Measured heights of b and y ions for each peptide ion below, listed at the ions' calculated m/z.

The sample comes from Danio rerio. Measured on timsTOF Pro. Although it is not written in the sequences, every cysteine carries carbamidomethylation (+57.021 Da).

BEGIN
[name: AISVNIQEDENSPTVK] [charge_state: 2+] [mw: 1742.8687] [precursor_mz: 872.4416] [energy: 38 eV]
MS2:
    272.160 = 0.629 b3
    347.229 = 0.474 y3
    371.229 = 0.423 b4
    444.282 = 0.897 y4
    485.272 = 0.587 b5
    531.314 = 1.000 y5
    598.356 = 0.268 b6
    645.357 = 0.577 y6
    726.414 = 0.485 b7
    774.399 = 0.093 y7
    855.457 = 0.536 b8
    889.426 = 0.969 y8
    970.484 = 0.186 b9
    1018.469 = 0.093 y9
    1146.527 = 0.124 y10
    1213.570 = 0.320 b11
    1259.611 = 0.103 y11
END

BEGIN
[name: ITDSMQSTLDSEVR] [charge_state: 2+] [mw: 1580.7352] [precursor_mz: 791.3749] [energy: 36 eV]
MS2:
    274.187 = 0.500 y2
    330.166 = 0.389 b3
    403.230 = 0.278 y3
    417.198 = 0.378 b4
    490.262 = 0.822 y4
    548.238 = 0.944 b5
    605.289 = 0.822 y5
    676.297 = 0.522 b6
    718.373 = 0.645 y6
    819.421 = 0.500 y7
    864.377 = 0.222 b8
    906.453 = 1.000 y8
    1034.511 = 0.100 y9
    1092.488 = 0.289 b10
    1165.552 = 0.222 y10
    1252.584 = 0.233 y11
END

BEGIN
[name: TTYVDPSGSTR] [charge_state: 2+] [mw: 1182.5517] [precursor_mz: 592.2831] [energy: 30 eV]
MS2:
    203.103 = 0.165 b2
    363.199 = 0.261 y3
    366.166 = 0.342 b3
    420.220 = 0.213 y4
    465.234 = 0.206 b4
    507.252 = 0.217 y5
    580.261 = 0.272 b5
    604.305 = 0.945 y6
    719.332 = 1.000 y7
    818.400 = 0.371 y8
    981.464 = 0.235 y9
    1082.511 = 0.158 y10
END

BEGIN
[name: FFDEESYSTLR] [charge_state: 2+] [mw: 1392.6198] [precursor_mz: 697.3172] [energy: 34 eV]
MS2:
    288.203 = 0.564 y2
    295.144 = 0.436 b2
    410.171 = 0.885 b3
    476.283 = 0.359 y4
    539.214 = 0.526 b4
    639.346 = 0.244 y5
    668.256 = 0.577 b5
    726.378 = 0.474 y6
    855.421 = 1.000 y7
    1099.490 = 0.385 y9
END

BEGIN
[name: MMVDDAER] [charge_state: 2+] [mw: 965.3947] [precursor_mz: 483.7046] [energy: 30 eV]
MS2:
    263.088 = 0.103 b2
    304.162 = 0.048 y2
    362.157 = 0.064 b3
    375.199 = 0.747 y3
    490.226 = 0.792 y4
    605.253 = 0.797 y5
    704.321 = 1.000 y6
    835.361 = 0.243 y7
END

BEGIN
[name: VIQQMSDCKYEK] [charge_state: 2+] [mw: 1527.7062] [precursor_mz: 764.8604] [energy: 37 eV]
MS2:
    341.218 = 0.739 b3
    439.219 = 0.413 y3
    469.277 = 0.717 b4
    567.314 = 0.652 y4
    600.317 = 0.217 b5
    727.344 = 1.000 y5
    802.376 = 0.826 b7
    842.371 = 0.913 y6
    929.403 = 0.413 y7
    1060.444 = 0.239 y8
    1188.502 = 0.391 y9
    1316.561 = 0.196 y10
END

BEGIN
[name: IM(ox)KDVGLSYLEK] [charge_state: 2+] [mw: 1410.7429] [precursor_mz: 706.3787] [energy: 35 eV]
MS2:
    261.127 = 0.762 b2
    389.222 = 0.686 b3
    389.239 = 0.267 y3
    504.249 = 0.428 b4
    552.303 = 0.105 y4
    603.317 = 0.314 b5
    639.335 = 0.105 y5
    660.339 = 0.095 b6
    752.419 = 0.352 y6
    773.423 = 0.476 b7
    809.440 = 1.000 y7
    908.509 = 0.791 y8
    1023.518 = 0.324 b9
    1023.536 = 0.476 y9
    1151.631 = 0.390 y10
    1298.666 = 0.095 y11
END

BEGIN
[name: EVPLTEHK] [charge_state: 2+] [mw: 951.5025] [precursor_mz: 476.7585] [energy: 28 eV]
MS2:
    284.172 = 0.092 y2
    326.171 = 0.079 b3
    413.214 = 0.168 y3
    514.262 = 1.000 y4
    540.303 = 0.073 b5
    627.346 = 0.263 y5
    724.399 = 0.598 y6
END

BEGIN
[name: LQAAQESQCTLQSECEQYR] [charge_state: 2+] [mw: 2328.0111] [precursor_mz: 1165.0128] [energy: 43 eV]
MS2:
    242.150 = 0.132 b2
    313.187 = 0.631 b3
    338.182 = 0.132 y2
    384.224 = 0.605 b4
    466.241 = 0.671 y3
    512.283 = 0.368 b5
    595.283 = 0.460 y4
    641.325 = 0.342 b6
    728.357 = 0.118 b7
    755.314 = 0.947 y5
    856.416 = 0.118 b8
    884.357 = 0.553 y6
    971.389 = 0.684 y7
    1016.447 = 0.553 b9
    1099.447 = 1.000 y8
    1117.494 = 0.421 b10
    1212.531 = 0.211 y9
    1230.578 = 0.118 b11
    1358.637 = 0.382 b12
    1445.669 = 0.158 b13
END

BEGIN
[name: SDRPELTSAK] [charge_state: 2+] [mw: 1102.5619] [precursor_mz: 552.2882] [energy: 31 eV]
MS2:
    305.182 = 0.611 y3
    359.167 = 0.222 b3
    406.230 = 0.444 y4
    519.314 = 0.111 y5
    585.263 = 0.900 b5
    648.356 = 0.367 y6
    698.347 = 1.000 b6
    745.409 = 0.111 y7
    799.394 = 0.600 b7
    886.427 = 0.622 b8
    957.464 = 0.100 b9
END

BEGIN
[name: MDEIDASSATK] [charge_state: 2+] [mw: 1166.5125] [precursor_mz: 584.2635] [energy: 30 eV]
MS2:
    247.075 = 0.172 b2
    248.160 = 0.197 y2
    319.198 = 0.134 y3
    376.117 = 0.904 b3
    406.230 = 0.510 y4
    489.201 = 0.276 b4
    493.262 = 0.322 y5
    564.299 = 0.557 y6
    604.228 = 0.201 b5
    679.326 = 1.000 y7
    792.410 = 0.878 y8
    849.329 = 0.084 b8
    921.452 = 0.402 y9
    1021.414 = 0.038 b10
    1036.479 = 0.268 y10
END